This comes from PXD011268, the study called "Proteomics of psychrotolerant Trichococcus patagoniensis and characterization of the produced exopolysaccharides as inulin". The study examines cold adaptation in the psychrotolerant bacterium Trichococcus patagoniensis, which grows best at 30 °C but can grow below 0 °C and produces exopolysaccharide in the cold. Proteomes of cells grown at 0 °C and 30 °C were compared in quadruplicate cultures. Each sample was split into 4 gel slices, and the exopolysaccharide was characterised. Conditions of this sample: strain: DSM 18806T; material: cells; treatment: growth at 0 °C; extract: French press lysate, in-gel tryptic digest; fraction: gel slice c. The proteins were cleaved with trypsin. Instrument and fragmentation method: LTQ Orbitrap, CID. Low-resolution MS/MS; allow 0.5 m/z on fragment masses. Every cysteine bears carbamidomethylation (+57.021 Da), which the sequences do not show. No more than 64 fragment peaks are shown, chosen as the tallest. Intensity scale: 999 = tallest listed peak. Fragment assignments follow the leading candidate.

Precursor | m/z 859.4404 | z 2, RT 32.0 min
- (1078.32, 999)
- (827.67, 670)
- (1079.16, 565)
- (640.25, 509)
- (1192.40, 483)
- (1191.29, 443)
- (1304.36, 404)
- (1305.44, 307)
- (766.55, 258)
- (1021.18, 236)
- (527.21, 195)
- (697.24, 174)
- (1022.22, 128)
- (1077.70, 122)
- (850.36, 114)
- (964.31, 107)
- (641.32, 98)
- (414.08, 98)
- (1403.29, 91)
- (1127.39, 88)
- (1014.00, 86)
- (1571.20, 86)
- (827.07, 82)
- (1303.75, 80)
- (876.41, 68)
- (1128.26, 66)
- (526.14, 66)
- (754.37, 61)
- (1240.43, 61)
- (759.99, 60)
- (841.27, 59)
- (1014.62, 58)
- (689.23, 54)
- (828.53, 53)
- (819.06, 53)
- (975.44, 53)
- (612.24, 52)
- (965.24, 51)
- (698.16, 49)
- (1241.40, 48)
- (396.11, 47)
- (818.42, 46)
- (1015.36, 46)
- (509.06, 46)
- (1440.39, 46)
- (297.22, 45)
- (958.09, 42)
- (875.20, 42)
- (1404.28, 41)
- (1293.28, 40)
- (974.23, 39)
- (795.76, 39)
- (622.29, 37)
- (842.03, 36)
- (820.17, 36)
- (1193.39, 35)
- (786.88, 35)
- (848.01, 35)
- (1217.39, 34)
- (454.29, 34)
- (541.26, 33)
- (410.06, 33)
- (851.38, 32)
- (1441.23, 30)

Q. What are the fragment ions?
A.
396.11 → b4-H2O
414.08 → b4
526.14 → y4
527.21 → b5
612.24 → a6
622.29 → b6-H2O
640.25 → b6
641.32 → b6 isotope
689.23 → y5
697.24 → b7
698.16 → b7 isotope
754.37 → b8
766.55 → y14++
850.36 → precursor-H2O++
964.31 → y8
965.24 → y8 isotope
1021.18 → y9
1022.22 → y9 isotope
1078.32 → y10
1079.16 → y10 isotope
1191.29 → y11
1192.40 → b12
1193.39 → b12 isotope
1304.36 → y12
1305.44 → y12 isotope
1403.29 → y13
1404.28 → y13 isotope
1440.39 → b14
1441.23 → b14 isotope

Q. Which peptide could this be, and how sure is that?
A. ADKVLIGGGM[+15.9949]AYTFMK - 99%

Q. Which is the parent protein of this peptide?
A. Phosphoglycerate kinase (pgk, A0A2T5IN96), residues 217 to 232.